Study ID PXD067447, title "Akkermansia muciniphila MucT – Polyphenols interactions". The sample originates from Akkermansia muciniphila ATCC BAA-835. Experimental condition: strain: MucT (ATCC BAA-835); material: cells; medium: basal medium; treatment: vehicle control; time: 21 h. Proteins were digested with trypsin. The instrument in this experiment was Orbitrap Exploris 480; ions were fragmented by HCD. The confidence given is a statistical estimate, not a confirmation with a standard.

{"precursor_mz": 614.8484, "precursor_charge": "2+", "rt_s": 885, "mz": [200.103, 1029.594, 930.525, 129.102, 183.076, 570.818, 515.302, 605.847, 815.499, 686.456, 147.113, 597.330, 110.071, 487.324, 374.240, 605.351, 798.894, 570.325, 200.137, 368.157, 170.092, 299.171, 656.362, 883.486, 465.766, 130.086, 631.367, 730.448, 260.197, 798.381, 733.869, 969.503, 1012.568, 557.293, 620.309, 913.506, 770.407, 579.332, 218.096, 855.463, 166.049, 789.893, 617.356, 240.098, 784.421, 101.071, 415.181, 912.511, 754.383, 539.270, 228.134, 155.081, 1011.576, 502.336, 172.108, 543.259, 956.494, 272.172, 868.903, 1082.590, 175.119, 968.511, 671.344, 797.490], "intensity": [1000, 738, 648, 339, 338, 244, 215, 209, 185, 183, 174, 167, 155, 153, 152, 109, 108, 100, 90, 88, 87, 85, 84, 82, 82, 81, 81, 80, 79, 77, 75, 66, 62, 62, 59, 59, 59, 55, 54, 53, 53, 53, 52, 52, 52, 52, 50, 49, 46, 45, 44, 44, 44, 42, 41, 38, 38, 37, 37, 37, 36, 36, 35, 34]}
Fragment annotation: 147.113 (y1+ +K); 260.197 (y2+ +L); 374.240 (y3+ +N); 487.324 (y4+ +I); 686.456 (y6+ +AK); 815.499 (y7+ +E); 930.525 (y8+ +D); 465.766 (y8++); 1029.594 (y9+ +V); 515.302 (y9++); 579.332 (y10++ +Q); 200.103 (b2+ +AQ); 299.171 (b3+ +V); 855.463 (b8+); 969.503 (b9+ +N); 1082.590 (b10+ +L); 129.102 (y1-H2O+); 130.086 (y1-NH3+); 797.490 (y7-H2O+); 912.511 (y8-H2O+); 913.506 (y8-NH3+); 1011.576 (y9-H2O+); 1012.568 (y9-NH3+); 570.325 (y10-H2O++); 570.818 (y10-NH3++); 183.076 (b2-NH3+); 172.108 (a2+); 605.847 (precursor-H2O++); 228.134 (int. QV); 415.181 (int. VDEA); 101.071 (imm(Q))
Shortlist: {"AQVDEAKINLK": 0.99}
Elemental formula: C53H93N15O18; Monoisotopic mass: 1227.6823 Da; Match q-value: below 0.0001; Protein's organism: Akkermansia muciniphila; Precursor neutral mass: 1227.682 Da; Residues the ladder does not order: A6-K7